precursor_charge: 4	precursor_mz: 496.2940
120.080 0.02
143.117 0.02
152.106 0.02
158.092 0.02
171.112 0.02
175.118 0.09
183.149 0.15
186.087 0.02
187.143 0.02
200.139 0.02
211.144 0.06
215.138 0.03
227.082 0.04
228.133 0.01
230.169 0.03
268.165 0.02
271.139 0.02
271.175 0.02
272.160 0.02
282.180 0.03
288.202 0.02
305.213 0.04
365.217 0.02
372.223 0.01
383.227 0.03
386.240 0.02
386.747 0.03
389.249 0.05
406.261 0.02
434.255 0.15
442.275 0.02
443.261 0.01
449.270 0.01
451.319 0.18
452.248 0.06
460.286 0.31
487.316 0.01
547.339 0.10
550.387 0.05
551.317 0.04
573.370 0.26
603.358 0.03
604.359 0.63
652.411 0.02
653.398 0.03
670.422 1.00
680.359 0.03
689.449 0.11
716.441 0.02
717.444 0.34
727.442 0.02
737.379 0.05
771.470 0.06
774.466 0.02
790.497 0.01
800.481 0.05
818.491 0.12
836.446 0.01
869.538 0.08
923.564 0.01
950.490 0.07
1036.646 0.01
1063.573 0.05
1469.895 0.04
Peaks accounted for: y1 +K(+304.21) 451.319 | y2 +V 550.387 | b1 +(+304.21)-M(+15.99) 452.248 | b2 +V 551.317 | b3 +E 680.359 | b4 +G 737.379 | b5 +V 836.446 | b6 +N 950.490 | b7 +I 1063.573 | b2-CH4SO 487.316 | cleaved tag 305.213
Possible sequences:
- (+304.21)-M(+15.99)VEGVNILANAVK(+304.21) (high)
Modifications: a TMTpro tag on the N-terminus, oxidation on M1 and a TMTpro tag on K13; Chemical formula: C75[13C]14H154N18[15N]4O25S; Monoisotopic mass: 1981.1527 Da; Precursor mass error: -2.9 ppm; Bond coverage: 9 of 12; Neutral mass: 1981.147 Da; Residues whose order the peaks leave open: L8-A11

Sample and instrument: Proteins were cut into peptides with trypsin. For these measurements the instrument was Orbitrap Exploris 480. Peaks come from MaxQuant's processed lists, in which most multiply charged fragments are given as 1+.